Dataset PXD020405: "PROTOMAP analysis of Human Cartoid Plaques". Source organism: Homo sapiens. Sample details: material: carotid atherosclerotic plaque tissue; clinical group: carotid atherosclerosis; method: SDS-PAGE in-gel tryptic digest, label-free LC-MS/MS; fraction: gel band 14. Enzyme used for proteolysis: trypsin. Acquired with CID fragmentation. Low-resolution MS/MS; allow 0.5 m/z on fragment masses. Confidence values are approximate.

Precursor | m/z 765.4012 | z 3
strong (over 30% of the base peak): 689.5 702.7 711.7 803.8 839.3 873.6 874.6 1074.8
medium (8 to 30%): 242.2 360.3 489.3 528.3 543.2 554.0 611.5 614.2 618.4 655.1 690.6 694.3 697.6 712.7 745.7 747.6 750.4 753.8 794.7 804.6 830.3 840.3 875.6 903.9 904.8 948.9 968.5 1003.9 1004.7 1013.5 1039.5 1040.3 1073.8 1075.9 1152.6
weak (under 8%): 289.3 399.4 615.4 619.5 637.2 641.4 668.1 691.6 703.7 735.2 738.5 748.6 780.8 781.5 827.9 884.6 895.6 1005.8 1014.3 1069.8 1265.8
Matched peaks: {"b12^2+": 711.7, "y9": 873.6, "y7": 689.5, "b14^2+": 803.8, "b12-H2O^2+": 702.7, "b15^2+": 839.3, "y9 iso1": 874.6, "b20^2+": 1074.8, "y7 iso1": 690.6, "y6": 618.4, "b19^2+": 1039.5, "b10^2+": 611.5, "b18^2+": 1003.9, "y11": 1073.8, "y5": 489.3, "y4": 360.3, "a2": 242.2, "b4": 528.3, "b11^2+": 655.1, "b16^2+": 903.9, "b14-H2O^2+": 794.7, "b9^2+": 554.0, "y18^2+": 948.9, "b5": 641.4, "b3": 399.4, "y20^2+": 1069.8, "y6 iso1": 619.5, "y16^2+": 827.9, "y3": 289.3}
Possible sequences:
  (+57.02)-VLEELHKAEDSLLAAEEAAAK (70%)
  VLE(+57.02)ELHKAEDSLLAAEEAAAK (15%)
  none of these (15%)
The peaks do not settle the modification site.
Taxon: Homo sapiens